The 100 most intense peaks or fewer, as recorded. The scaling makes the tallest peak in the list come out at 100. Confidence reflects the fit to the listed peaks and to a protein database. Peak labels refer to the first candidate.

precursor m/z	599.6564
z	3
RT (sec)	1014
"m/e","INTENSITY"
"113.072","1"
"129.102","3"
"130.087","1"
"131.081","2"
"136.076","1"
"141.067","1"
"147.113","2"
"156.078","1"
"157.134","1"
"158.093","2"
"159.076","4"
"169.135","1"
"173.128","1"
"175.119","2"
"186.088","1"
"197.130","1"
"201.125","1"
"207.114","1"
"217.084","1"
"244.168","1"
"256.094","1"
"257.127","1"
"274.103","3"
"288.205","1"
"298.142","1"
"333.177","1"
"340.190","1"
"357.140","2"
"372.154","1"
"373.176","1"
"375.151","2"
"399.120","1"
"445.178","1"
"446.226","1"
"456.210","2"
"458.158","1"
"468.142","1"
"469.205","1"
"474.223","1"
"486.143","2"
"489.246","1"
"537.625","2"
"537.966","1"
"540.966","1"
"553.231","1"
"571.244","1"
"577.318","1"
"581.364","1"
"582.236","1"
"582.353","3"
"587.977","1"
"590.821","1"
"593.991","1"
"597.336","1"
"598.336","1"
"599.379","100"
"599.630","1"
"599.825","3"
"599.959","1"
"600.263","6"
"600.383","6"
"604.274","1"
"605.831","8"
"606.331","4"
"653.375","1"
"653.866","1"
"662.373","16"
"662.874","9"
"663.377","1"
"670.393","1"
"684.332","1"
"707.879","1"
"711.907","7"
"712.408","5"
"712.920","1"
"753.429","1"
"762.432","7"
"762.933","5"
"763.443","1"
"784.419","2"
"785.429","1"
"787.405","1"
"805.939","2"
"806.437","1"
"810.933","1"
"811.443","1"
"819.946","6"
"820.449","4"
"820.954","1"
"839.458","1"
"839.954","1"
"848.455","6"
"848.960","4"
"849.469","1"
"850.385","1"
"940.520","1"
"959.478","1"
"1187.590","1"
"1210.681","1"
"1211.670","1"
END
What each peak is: 129.102 [y1-H2O]; 130.087 [y1-NH3]; 131.081 [a2]; 141.067 [b2-H2O]; 147.113 [y1]; 159.076 [b2]; 173.128 [int(TV-CO)]; 201.125 [int(TV)]; 217.084 [int(DT)]; 256.094 [b3-H2O]; 274.103 [b3]; 333.177 [y3]; 357.140 [b4-H2O]; 375.151 [b4]; 446.226 [a5]; 456.210 [b5-H2O]; 474.223 [b5]; 577.318 [y10 2+]; 605.831 [y11 2+]; 606.331 [y11 2+ 13C]; 653.866 [y12-NH3 2+]; 662.373 [y12 2+]; 662.874 [y12 2+ 13C]; 663.377 [y12 2+ 13C2]; 711.907 [y13 2+]; 712.408 [y13 2+ 13C]; 753.429 [y14-H2O 2+]; 762.432 [y14 2+]; 762.933 [y14 2+ 13C]; 784.419 [y7]; 785.429 [y7 13C]; 810.933 [y15-H2O 2+]; 819.946 [y15 2+]; 820.449 [y15 2+ 13C]; 820.954 [y15 2+ 13C2]; 839.458 [y16-H2O 2+]; 839.954 [y16-H2O 2+ 13C]; 848.455 [y16 2+]; 848.960 [y16 2+ 13C]; 849.469 [y16 2+ 13C2]; 940.520 [y8]
Best hit: TGDTVLGNVRPPKEGEK
Confidence: secure
PTMs: none; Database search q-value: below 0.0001; Observed mass: 1795.947 Da

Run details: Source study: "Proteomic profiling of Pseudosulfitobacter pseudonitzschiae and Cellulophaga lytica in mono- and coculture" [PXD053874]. Species listed for the study: Cellulophaga lytica and Pseudosulfitobacter pseudonitzschiae. The sample: material: cells from agar colonies; medium: RMAR agar (1.2% agar). Enzyme: trypsin. The peptide ions were fragmented by HCD; the mass spectrometer was Orbitrap Exploris 480.